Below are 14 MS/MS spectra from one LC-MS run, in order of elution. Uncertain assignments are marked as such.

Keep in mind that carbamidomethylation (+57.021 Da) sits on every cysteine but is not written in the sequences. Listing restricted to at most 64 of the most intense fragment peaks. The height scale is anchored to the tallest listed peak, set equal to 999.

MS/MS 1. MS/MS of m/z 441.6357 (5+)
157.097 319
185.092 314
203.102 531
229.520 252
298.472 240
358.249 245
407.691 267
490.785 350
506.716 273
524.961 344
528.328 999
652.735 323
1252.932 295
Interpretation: TTETAQHAQGAKPQVQPQKR
Confidence: 60%
Precursor neutral mass: 2203.142 Da
Interpreted peaks: 185.09 (b2-H2O); 203.10 (b2); 490.79 (y8 2+); 524.96 (y14 3+); 528.33 (y4)

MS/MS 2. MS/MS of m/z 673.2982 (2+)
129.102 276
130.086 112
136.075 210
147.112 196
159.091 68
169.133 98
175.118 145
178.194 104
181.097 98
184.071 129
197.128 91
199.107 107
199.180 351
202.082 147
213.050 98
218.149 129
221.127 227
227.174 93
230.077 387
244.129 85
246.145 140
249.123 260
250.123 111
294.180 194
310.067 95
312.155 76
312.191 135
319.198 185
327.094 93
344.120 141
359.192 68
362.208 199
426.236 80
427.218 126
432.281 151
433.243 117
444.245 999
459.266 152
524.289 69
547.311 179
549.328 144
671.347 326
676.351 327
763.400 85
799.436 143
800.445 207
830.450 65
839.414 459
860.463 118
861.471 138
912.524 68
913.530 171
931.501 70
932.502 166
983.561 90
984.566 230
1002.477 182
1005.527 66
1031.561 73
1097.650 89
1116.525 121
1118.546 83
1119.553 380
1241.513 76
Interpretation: NDNYYEDLTAK
Confidence: 99%
Elemental formula: C58H84N14O23; Backbone bonds with an ion: 9 of 10; From protein: NADH dehydrogenase [ubiquinone] flavoprotein 2, mitochondrial (NDUFV2, P19404); Precursor neutral mass: 1344.582 Da
Interpreted peaks: 129.10 (y1-H2O); 130.09 (y1-NH3); 136.08 (imm Y); 147.11 (y1); 202.08 (a2); 213.05 (b2-NH3); 218.15 (y2); 230.08 (b2); 319.20 (y3); 327.09 (b3-NH3); 344.12 (b3); 432.28 (y4); 547.31 (y5); 676.35 (y6); 839.41 (y7); 1002.48 (y8); 1116.53 (y9)

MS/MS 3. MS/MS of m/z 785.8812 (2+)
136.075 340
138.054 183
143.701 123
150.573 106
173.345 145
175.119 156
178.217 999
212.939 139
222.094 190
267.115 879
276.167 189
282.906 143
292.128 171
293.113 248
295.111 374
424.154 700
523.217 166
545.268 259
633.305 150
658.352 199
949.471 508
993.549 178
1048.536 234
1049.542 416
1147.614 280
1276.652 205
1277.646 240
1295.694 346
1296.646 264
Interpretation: MYEVVYQIGT[Dehydrated]ETR
Confidence: 55%
Lower-ranked matches: MYEVVYQIGTE[Dehydrated]TR (30%); MYEVVYQIGTET[Dehydrated]R (5%)
Positional isomers that this scan does not fully resolve.
From protein: Prenylcysteine oxidase 1 (PCYOX1, Q9UHG3); Precursor neutral mass: 1569.748 Da
Interpreted peaks under the best match: 136.08 (imm Y); 175.12 (y1); 267.12 (a2); 276.17 (y2); 292.13 (int YQ); 293.11 (int YE); 295.11 (b2); 424.15 (b3); 523.22 (b4); 545.27 (y5); 658.35 (y6); 949.47 (y8); 1048.54 (y9); 1147.61 (y10); 1276.65 (y11); 1277.65 (y11 isotope)

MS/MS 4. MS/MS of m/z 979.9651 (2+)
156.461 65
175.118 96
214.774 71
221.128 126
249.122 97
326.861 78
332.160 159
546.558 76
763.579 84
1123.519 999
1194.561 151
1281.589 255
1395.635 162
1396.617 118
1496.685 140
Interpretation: TFTLTNSAPMTQSFQER
Confidence: 90%
Elemental formula: C84H131N23O29S; Backbone bonds with an ion: 7 of 16; From protein: Endonuclease domain-containing 1 protein (ENDOD1, O94919); Precursor neutral mass: 1957.916 Da
Interpreted peaks: 175.12 (y1); 221.13 (a2); 249.12 (b2); 332.16 (b3-H2O); 1123.52 (y9); 1194.56 (y10); 1281.59 (y11); 1395.64 (y12); 1496.69 (y13)

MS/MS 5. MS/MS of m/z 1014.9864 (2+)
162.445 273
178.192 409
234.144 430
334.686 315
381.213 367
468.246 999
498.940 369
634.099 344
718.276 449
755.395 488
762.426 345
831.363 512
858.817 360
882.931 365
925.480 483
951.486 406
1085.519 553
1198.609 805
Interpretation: TYSHDNIICGITSVSFSK
Confidence: 90%
Elemental formula: C88H137N23O30S; Backbone bonds with an ion: 8 of 17; From protein: Guanine nucleotide-binding protein G(I)/G(S)/G(T) subunit beta-1 (GNB1, P62873); Precursor neutral mass: 2027.958 Da
Interpreted peaks: 234.14 (y2); 381.21 (y3); 468.25 (y4); 718.28 (b6); 755.40 (y7); 831.36 (b7); 882.93 (y16 2+); 1085.52 (y10); 1198.61 (y11)

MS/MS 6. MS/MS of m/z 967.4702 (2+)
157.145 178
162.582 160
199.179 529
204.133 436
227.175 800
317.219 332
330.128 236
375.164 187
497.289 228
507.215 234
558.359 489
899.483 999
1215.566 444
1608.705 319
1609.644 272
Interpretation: ILVDDYSNDPEDGALLGK
Confidence: 90%
Elemental formula: C84H132N20O32; Backbone bonds with an ion: 7 of 17; From protein: Polypeptide N-acetylgalactosaminyltransferase 2 (GALNT2, Q10471); Precursor neutral mass: 1932.926 Da
Interpreted peaks: 199.18 (a2); 204.13 (y2); 227.18 (b2); 317.22 (y3); 330.13 (int VDD); 558.36 (y6); 899.48 (y9); 1215.57 (y12); 1608.71 (y15)

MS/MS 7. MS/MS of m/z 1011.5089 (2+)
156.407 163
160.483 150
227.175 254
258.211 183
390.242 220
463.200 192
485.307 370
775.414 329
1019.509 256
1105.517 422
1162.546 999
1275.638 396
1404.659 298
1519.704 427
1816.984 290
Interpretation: ILLYDELGSGADASATQAAR
Confidence: 90%
Elemental formula: C86H140N24O32; Backbone bonds with an ion: 7 of 19; From protein: Sortilin-related receptor (SORL1, Q92673); Precursor neutral mass: 2021.003 Da
Interpreted peaks: 227.18 (b2); 390.24 (int LLY); 485.31 (b4-H2O); 775.41 (y8); 1105.52 (y12); 1162.55 (y13); 1275.64 (y14); 1404.66 (y15); 1519.70 (y16)

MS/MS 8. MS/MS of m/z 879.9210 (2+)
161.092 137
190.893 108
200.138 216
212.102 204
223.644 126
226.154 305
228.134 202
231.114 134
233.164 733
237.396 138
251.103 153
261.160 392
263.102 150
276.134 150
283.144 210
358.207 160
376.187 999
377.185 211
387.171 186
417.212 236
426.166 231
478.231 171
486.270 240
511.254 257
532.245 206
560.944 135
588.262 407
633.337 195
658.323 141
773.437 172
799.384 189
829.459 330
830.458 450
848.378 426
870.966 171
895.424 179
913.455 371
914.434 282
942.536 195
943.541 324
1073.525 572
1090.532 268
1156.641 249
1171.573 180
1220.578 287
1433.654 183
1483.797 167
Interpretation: LFDYFPKPYPNSEAA
Confidence: 99%
Elemental formula: C85H115N17O24; Backbone bonds with an ion: 7 of 14; From protein: Cytochrome c1, heme protein, mitochondrial (CYC1, P08574); Precursor neutral mass: 1757.827 Da
Interpreted peaks: 161.09 (y2); 233.16 (a2); 261.16 (b2); 376.19 (b3); 426.17 (int FDY); 486.27 (int PKPY); 588.26 (y6); 848.38 (y8); 1073.53 (y10); 1171.57 (b9); 1220.58 (y11)

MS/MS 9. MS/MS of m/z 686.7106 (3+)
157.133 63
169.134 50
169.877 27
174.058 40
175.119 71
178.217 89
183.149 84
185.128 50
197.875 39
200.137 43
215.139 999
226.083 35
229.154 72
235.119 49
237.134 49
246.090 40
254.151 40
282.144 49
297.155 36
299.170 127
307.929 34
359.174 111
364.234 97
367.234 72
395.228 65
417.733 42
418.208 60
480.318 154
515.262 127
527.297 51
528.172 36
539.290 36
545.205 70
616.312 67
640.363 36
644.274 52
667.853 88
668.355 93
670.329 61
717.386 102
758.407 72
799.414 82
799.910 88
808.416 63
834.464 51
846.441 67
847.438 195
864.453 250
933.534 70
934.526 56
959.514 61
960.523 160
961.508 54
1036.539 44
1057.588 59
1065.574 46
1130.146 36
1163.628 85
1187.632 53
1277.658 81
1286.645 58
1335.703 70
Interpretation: LLHYLGHVMVNGPTTPIPV
Confidence: 90%
Elemental formula: C96H152N24O24S; Backbone bonds with an ion: 7 of 18; From protein: Pyruvate carboxylase, mitochondrial (PC, P11498); Precursor neutral mass: 2057.110 Da
Interpreted peaks: 215.14 (y2); 364.23 (b3); 417.73 (b7 2+); 527.30 (b4); 667.85 (b12 2+); 668.36 (b12 2+ isotope); 808.42 (b15-H2O 2+); 834.46 (b7); 933.53 (b8); 1163.63 (b10)

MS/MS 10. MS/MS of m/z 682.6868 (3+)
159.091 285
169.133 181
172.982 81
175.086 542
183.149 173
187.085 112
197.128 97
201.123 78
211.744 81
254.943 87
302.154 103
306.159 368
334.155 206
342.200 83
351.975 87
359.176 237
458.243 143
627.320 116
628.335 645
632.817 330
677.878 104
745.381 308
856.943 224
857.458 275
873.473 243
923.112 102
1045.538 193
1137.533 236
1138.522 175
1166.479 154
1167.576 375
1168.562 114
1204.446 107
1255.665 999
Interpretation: FWGGMLVPIGDKPSSIADR
Confidence: 90%
Elemental formula: C93H144N24O26S; Backbone bonds with an ion: 6 of 18; From protein: Sorting and assembly machinery component 50 homolog (SAMM50, Q9Y512); Precursor neutral mass: 2045.039 Da
Interpreted peaks: 159.09 (imm W); 169.13 (int VP-CO); 197.13 (int VP); 201.12 (int SI); 302.15 (int GML); 306.16 (a2); 334.16 (b2); 359.18 (int GGML); 628.34 (y12 2+); 677.88 (y13 2+); 745.38 (y7); 856.94 (y17 2+); 873.47 (y8); 1045.54 (y10); 1255.67 (y12)

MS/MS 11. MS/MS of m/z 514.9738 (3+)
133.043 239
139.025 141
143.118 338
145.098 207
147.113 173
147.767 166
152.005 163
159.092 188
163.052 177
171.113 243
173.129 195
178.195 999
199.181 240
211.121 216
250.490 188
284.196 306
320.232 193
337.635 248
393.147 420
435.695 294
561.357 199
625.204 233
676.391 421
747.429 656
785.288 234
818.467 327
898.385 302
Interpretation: VALIGVATAADTLVTK
Confidence: 90%
Elemental formula: C69H123N17O22; Backbone bonds with an ion: 7 of 15; From protein: Palmitoyl-protein thioesterase ABHD10, mitochondrial (ABHD10, Q9NUJ1); Precursor neutral mass: 1541.900 Da
Interpreted peaks: 143.12 (a2); 147.11 (y1); 171.11 (b2); 284.20 (b3); 561.36 (y5); 676.39 (y6); 747.43 (y7); 818.47 (y8)

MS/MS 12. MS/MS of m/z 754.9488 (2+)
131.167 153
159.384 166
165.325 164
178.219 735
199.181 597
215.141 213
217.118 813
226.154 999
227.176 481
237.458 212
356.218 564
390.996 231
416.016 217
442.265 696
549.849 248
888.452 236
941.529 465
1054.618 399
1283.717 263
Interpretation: LLEVLSGEILPKPT
Confidence: 90%
Elemental formula: C70H121N15O21; Backbone bonds with an ion: 6 of 13; From protein: Spectrin beta chain, non-erythrocytic 2 (SPTBN2, O15020); Precursor neutral mass: 1507.883 Da
Interpreted peaks: 199.18 (a2); 217.12 (y2); 226.15 (int PK); 227.18 (b2); 356.22 (b3); 442.27 (y4); 941.53 (y9); 1054.62 (y10)

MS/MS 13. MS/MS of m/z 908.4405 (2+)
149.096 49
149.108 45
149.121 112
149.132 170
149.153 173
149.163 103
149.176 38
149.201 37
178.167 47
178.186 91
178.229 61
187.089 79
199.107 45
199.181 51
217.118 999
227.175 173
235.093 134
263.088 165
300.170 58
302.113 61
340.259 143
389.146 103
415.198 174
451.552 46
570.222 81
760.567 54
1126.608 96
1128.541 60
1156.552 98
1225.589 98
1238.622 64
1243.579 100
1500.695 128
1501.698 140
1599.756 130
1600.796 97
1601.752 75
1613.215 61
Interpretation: MMITSQDVLHSWAVPT
Confidence: 90%
Elemental formula: C80H126N20O24S2; Backbone bonds with an ion: 5 of 15; From protein: Cytochrome c oxidase subunit 2 (MT-CO2, P00403); Precursor neutral mass: 1814.866 Da
Interpreted peaks: 199.11 (y2-H2O); 217.12 (y2); 235.09 (a2); 263.09 (b2); 1156.55 (b10); 1243.58 (b11); 1500.70 (b13); 1501.70 (b13 isotope); 1599.76 (b14)

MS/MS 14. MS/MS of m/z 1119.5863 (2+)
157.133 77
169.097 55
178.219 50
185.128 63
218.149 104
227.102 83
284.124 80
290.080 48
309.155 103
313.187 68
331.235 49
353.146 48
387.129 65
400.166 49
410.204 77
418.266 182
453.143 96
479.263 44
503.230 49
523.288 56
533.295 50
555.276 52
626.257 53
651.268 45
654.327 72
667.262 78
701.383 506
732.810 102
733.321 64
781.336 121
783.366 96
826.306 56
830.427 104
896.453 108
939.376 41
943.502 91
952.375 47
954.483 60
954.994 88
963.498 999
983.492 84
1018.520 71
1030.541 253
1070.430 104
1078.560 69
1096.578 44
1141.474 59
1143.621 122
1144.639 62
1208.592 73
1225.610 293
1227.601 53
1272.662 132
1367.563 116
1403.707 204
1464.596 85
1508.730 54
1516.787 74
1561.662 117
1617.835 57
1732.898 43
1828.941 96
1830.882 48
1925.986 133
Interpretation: ALQPPNTLMELSLEPADSLAK
Confidence: 99%
Elemental formula: C98H164N24O33S; Backbone bonds with an ion: 16 of 20; From protein: Transmembrane protein 72 (TMEM72, A0PK05); Precursor neutral mass: 2237.158 Da
Interpreted peaks: 157.13 (a2); 169.10 (int PA); 185.13 (b2); 218.15 (y2); 227.10 (int EP); 284.12 (int PAD); 309.16 (int PPN); 313.19 (b3); 331.24 (y3); 410.20 (int PPNT); 418.27 (y4); 523.29 (int PPNTL); 533.30 (y5); 555.28 (int PADSLA); 654.33 (int PPNTLM); 701.38 (y7); 830.43 (y8); 943.50 (y9); 954.48 (y18-H2O 2+); 954.99 (y18-NH3 2+); 963.50 (y18 2+); 1018.52 (y19-H2O 2+); 1030.54 (y10); 1143.62 (y11); 1272.66 (y12); 1403.71 (y13); 1516.79 (y14); 1617.84 (y15); 1828.94 (y17); 1925.99 (y18)

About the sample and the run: Sample: Homo sapiens. The sample: material: retinal pigment epithelium, organelle-enriched fraction; clinical group: early AMD (Minnesota Grading System stage 2). The proteins had been digested by trypsin. The mass spectrometer used for acquisition was Orbitrap Fusion Lumos.